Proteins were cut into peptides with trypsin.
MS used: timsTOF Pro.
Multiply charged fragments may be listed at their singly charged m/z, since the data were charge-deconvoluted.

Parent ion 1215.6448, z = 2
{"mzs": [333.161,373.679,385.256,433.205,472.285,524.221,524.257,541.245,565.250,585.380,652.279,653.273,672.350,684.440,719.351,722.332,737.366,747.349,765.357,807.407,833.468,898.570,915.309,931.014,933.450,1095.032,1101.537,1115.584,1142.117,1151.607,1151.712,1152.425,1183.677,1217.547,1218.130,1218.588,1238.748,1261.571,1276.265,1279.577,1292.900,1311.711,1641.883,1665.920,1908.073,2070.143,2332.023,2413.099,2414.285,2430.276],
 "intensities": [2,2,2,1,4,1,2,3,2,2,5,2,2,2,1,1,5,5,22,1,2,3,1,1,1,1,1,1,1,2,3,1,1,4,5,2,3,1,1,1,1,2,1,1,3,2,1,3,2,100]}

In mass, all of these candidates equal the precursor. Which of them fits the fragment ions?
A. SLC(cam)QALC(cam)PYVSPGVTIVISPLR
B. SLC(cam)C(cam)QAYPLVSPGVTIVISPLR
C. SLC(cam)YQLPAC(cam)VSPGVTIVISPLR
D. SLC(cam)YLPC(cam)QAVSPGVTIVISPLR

C, namely SLC(cam)YQLPAC(cam)VSPGVTIVISPLR.

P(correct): 99%
Interpreted peaks: y3 = 385.256; y4 = 472.285; y5 = 585.380; y6 = 684.440; y8 = 898.570; y11 = 1151.712; y12 = 1238.748; y16 = 1665.920; y16++ = 833.468; y19 = 2070.143; y20++ = 1115.584; b4 = 524.221; b5 = 652.279; b6 = 765.357; b8 = 933.450; b11 = 1279.577; b6-H2O = 747.349; b11-H2O = 1261.571; a3 = 333.161; a6 = 737.366; prec = 2430.276